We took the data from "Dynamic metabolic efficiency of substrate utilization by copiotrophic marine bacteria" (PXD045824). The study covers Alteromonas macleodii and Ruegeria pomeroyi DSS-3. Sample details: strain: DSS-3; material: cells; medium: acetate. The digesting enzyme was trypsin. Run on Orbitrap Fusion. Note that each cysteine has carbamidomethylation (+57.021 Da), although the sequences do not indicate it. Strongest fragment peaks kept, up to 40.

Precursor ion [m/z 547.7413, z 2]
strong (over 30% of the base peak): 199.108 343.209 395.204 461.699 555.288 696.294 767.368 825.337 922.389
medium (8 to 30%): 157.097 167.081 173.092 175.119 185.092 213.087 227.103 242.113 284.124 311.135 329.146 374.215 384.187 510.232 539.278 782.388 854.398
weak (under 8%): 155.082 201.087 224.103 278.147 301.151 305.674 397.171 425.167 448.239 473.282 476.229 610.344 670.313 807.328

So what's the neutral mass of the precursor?
Multiplying (m/z − 1.00728) by 2 gives a neutral mass of 1093.468 Da.

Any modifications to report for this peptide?
Nope.

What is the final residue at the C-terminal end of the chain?
Arginine (R)

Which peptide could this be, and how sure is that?
ATPEGEDGYR (99%)

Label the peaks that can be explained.
175.119  y1
395.204  y3
510.232  y4
696.294  y6
825.337  y7
922.389  y8
461.699  y8++
173.092  b2
311.135  y5-H2O++
807.328  y7-H2O
155.082  b2-H2O
284.124  internal PEG
Probably co-isolated: SGPSPDPDPAR (2+, m/z 548.26): b3 242.113, b4 329.146, y3 343.209, y5 555.288, y6 670.313, y7 767.368, y8 854.398